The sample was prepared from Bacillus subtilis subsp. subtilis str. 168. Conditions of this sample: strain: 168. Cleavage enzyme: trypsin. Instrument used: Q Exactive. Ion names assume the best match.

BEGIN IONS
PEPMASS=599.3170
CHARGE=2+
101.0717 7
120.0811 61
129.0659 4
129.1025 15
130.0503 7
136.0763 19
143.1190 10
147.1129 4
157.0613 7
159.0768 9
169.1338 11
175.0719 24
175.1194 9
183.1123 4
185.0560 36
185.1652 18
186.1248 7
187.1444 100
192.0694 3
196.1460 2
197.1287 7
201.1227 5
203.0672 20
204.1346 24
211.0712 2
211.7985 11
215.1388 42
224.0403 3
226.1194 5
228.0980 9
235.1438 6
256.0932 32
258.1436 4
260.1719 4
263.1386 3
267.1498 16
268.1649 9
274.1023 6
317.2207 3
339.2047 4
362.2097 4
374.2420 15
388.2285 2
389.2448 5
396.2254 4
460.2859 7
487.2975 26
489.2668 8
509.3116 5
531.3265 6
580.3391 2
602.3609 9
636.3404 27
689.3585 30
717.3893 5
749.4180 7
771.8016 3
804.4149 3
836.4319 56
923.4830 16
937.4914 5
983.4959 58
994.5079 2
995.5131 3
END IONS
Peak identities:
- y2 +AR[Methyl], 260.1719
- y3 +Q, 388.2285
- y4 +V, 487.2975
- y6 +SD, 689.3585
- y7 +F, 836.4319
- y8 +F, 983.4959
- b2 +TL, 215.1388
- b3 +F, 362.2097
- b2-H2O, 197.1287
- a2, 187.1444
- SD-CO internal, 175.0719
- SD-H2O internal, 185.0560
- SD internal, 203.0672
- immonium Q, 101.0717
- immonium F, 120.0811
Rank 1: TLFFSDVQAR[Methyl]
Match confidence: 55%
Lower-ranked matches: something else, probability 45%
Measured neutral mass: 1196.619 Da